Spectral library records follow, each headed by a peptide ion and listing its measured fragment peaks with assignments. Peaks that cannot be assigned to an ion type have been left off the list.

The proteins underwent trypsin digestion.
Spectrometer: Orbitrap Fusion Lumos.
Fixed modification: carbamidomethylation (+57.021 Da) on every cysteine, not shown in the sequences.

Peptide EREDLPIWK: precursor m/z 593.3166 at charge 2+
129.10(16) <y1-H2O>
130.09(15) <y1-NH3>
147.11(30) <y1>
159.09(55) <imm(W)>
269.13(4) <b2-NH3>
286.15(4) <b2>
316.16(13) <y2-NH3>
333.19(54) <y2>
528.79(8) <y8++>
530.22(35) <b4>
543.33(6) <y4>
643.30(53) <b5>
740.36(14) <b6>
825.44(67) <a7>
853.44(100) <b7>
1011.52(18) <a8>
1039.52(28) <b8>
Match confidence: very high, 99%

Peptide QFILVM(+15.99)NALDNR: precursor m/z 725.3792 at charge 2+
101.07(9) <a1>
120.08(11) <imm(F)>
175.12(16) <y1>
185.16(12) <LV-CO internal>
213.16(6) <LV internal>
230.08(5) <DN internal>
248.14(68) <a2>
258.12(43) <b2-H2O>
272.14(8) <y2-NH3>
276.13(59) <b2>
289.16(100) <y2>
371.21(27) <b3-H2O>
372.19(56) <b3-NH3>
389.22(61) <b3>
404.19(14) <y3>
425.20(5) <y7++>
484.29(15) <b4-H2O>
485.28(24) <b4-NH3>
502.30(7) <b4>
517.27(19) <y4>
588.31(14) <y5>
702.35(54) <y6>
785.39(92) <y7-CH4SO>
849.39(87) <y7>
884.46(84) <y8-CH4SO>
948.45(65) <y8>
997.54(93) <y9-CH4SO>
1061.54(58) <y9>
1174.62(23) <y10>
Match confidence: very high, 99%

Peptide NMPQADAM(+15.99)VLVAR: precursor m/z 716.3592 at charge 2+
104.05(3) <imm(M)>
175.12(8) <y1>
218.10(22) <a2>
246.09(4) <b2>
246.15(7) <y2>
297.15(11) <PQA internal>
345.23(8) <y3>
412.18(9) <PQAD internal>
458.31(10) <y4>
557.38(7) <y5>
640.41(5) <y6-CH4SO>
659.34(5) <y12++>
704.41(5) <y6>
711.45(16) <y7-CH4SO>
775.45(16) <y7>
826.48(20) <y8-CH4SO>
890.48(22) <y8>
897.51(46) <y9-CH4SO>
961.51(56) <y9>
1025.57(13) <y10-CH4SO>
1071.56(15) <y10-H2O>
1089.57(17) <y10>
1122.62(81) <y11-CH4SO>
1169.60(6) <y11-NH3>
1186.62(100) <y11>
Match confidence: very high, 99%

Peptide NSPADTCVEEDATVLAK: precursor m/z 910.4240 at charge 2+
129.10(23) <y1-H2O>
130.09(9) <y1-NH3>
133.04(7) <imm(C(cam))>
141.10(29) <PA-CO internal>
147.11(25) <y1>
169.10(23) <PA internal>
174.09(22) <a2>
200.14(7) <y2-H2O>
201.12(8) <y2-NH3>
202.08(24) <b2>
218.15(33) <y2>
281.12(11) <b3-H2O>
282.11(7) <b3-NH3>
284.12(100) <PAD internal>
288.12(8) <ADT internal>
299.13(13) <b3>
331.23(55) <y3>
377.11(8) <DTC internal>
385.17(28) <PADT internal>
387.19(7) <DATV internal>
430.30(26) <y4>
531.35(16) <y5>
545.20(28) <PADTC internal>
586.24(10) <b6>
602.39(27) <y6>
644.27(14) <PADTCV internal>
800.88(16) <y15-H2O++>
846.46(23) <y8>
975.49(78) <y9>
1074.57(33) <y10>
1234.60(32) <y11>
1335.65(27) <y12>
1450.66(23) <y13>
1521.72(13) <y14>
1618.77(51) <y15>
Match confidence: very high, 99%